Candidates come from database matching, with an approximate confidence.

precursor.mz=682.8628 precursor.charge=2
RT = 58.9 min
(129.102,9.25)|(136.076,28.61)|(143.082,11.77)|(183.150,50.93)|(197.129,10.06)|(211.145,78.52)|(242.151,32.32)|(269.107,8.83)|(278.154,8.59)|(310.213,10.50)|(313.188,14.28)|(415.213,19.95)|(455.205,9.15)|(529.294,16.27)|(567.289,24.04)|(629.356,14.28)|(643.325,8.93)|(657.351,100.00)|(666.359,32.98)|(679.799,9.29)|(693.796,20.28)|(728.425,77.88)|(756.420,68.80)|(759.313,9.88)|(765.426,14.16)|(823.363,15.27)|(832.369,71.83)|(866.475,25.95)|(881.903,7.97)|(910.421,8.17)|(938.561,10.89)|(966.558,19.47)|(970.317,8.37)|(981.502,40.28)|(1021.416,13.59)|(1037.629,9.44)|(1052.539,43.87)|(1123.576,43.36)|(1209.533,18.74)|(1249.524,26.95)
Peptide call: AAVAADTVVGYTAR (confidence 0.99)
Modifications: none | Chemical formula: C59H97N17O20 | Error: +1.1 ppm | Intensity explained: 30% | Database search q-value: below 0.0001 | Precursor neutral mass: 1363.711 Da
Matched peaks: y5 = 567.289, y6 +V = 666.359, y7 +V = 765.426, y8 +T = 866.475, y9 +D = 981.502, y10 +A = 1052.539, y11 +A = 1123.576, b2 +AA = 143.082, b3 +V = 242.151, b4 +A = 313.188, Imm-Y = 136.076

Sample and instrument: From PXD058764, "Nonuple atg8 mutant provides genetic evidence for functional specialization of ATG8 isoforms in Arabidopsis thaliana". Taxon: Arabidopsis thaliana. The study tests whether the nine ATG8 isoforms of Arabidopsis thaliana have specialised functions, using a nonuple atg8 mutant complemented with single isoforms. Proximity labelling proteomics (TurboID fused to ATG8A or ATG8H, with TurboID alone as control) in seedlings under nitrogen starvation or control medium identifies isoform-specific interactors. Experimental condition: strain: Col-0; material: seedlings, 7-day-old; extract: streptavidin pull-down of biotinylated proteins, on-bead trypsin digest. Protein digestion was performed with trypsin. Instrument: Orbitrap Exploris 480, HCD.